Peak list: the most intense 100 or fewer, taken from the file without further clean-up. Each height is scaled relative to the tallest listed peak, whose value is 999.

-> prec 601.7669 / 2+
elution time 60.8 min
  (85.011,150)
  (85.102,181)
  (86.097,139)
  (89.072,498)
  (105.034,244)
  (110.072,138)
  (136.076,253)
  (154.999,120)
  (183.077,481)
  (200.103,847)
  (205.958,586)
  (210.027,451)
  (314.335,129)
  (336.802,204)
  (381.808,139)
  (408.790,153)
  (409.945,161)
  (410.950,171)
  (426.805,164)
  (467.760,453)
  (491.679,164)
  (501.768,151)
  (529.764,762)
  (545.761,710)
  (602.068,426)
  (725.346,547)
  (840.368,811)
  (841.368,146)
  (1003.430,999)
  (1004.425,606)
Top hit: AQYDNC(+57.02)YIR - probable, 90%
Mods: carbamidomethylation on C6
Chemical formula: C51H75N15O17S
Precursor error: +0.5 ppm
Backbone bonds with an ion: 3 of 8
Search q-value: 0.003
Ions assigned: immonium L/I 86.10; immonium Y 136.08; b2-NH3+ 183.08; b2+ 200.10; y5+ 725.35; y6+ 840.37; y6+ isotope 841.37; y7+ 1003.43

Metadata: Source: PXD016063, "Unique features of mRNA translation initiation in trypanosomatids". Species listed for the study: Leishmania tarentolae and Trypanosoma cruzi strain CL Brener. Digestion: trypsin. The spectra were recorded on Q Exactive.